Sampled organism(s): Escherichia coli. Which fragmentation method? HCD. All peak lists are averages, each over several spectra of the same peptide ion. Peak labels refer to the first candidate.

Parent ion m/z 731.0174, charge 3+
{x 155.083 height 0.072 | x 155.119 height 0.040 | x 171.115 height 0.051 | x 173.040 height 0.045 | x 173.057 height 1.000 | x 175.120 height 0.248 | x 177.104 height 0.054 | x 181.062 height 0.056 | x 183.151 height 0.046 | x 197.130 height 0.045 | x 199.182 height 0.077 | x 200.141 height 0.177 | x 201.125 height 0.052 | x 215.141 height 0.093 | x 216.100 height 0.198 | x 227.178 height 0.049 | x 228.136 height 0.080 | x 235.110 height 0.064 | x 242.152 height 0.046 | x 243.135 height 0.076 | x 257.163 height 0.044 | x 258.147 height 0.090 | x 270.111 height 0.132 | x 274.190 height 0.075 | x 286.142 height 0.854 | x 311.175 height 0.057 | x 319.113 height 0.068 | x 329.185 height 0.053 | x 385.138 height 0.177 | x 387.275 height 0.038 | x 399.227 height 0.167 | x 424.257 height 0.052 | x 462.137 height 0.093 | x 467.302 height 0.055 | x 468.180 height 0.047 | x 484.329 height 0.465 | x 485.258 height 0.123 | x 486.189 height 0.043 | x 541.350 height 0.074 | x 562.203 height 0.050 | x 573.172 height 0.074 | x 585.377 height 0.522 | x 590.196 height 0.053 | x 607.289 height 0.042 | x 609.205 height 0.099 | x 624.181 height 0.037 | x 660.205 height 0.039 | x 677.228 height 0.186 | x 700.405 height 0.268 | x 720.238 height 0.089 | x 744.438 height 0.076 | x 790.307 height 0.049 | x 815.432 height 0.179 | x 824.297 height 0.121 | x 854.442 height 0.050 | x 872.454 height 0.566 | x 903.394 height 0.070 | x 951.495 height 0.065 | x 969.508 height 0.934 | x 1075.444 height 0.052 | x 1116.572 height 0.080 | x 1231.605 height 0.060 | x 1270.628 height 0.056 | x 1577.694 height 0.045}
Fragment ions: int. GD (173.057); y(9) (969.508); y(8) (872.454); y(5) (585.377); y(4) (484.329); y(6) (700.405); y(1) (175.120); int. SQ (216.100); y(7) (815.432); int. PGDD (385.138); int. PGD (270.111); y(9)++ (485.258); y(10) (1116.572); int. LL-CO (199.182); y(2) (274.190); int. PG (155.083); y(9)-H2O (951.495); y(11) (1231.605); int. LSQ-H2O (311.175); y(4)-NH3 (467.302); int. LSQ (329.185); int. LS (201.125); y(8)-H2O (854.442); int. LL (227.178); y(2)-NH3 (257.163); int. PGDDT (486.189); y(3) (387.275)
Sequence: (+226.08)-ELLSQYDFPGDDTPIVR [secure, 99%]
PTMs: biotinylation on the N-terminus | Elemental formula: C98H147N23O32S | Calculated mass: 2190.0303 Da | Bond coverage: 11 of 16 | Residues whose order the peaks leave open: E1-Y6